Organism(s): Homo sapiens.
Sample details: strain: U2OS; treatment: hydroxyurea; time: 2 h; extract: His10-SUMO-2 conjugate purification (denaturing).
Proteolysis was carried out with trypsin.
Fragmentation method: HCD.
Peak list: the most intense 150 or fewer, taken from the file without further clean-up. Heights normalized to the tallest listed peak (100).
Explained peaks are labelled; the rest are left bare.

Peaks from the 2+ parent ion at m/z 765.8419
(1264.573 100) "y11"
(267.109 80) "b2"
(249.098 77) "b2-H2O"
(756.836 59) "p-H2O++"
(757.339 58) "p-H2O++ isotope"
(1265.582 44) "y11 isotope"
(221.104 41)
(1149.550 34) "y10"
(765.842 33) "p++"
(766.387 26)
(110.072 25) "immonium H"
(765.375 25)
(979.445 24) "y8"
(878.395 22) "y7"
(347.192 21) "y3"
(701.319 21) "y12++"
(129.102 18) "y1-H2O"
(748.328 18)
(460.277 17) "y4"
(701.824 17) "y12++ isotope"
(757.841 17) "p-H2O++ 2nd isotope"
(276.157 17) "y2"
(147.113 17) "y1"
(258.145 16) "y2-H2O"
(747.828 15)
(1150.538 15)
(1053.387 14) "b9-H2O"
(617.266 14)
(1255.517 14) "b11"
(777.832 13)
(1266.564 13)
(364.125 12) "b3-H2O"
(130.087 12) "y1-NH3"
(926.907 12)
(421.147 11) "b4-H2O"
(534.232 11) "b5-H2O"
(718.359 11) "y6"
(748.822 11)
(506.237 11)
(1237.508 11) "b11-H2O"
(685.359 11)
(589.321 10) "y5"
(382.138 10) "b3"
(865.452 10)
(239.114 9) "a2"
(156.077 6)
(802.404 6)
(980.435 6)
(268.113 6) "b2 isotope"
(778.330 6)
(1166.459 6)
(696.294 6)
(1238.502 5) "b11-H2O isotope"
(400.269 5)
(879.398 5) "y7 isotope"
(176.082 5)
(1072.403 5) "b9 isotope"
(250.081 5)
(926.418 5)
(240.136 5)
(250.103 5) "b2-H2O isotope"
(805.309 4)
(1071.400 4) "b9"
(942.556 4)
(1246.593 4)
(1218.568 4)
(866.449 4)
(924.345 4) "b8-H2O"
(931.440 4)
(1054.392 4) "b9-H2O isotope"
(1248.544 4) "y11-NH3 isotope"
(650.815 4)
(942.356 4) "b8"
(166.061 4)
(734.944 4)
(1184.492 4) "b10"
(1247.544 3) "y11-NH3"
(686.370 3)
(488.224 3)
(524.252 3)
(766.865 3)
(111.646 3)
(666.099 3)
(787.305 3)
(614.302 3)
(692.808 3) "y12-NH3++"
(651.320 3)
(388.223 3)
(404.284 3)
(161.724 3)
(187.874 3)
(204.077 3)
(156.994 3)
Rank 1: EHN(+0.98)GLTC(+57.02)EELAEK 0.99
Mods: deamidation on N3 and carbamidomethylation on C7 | Chemical formula: C62H99N17O26S | Theoretical neutral mass: 1529.6668 Da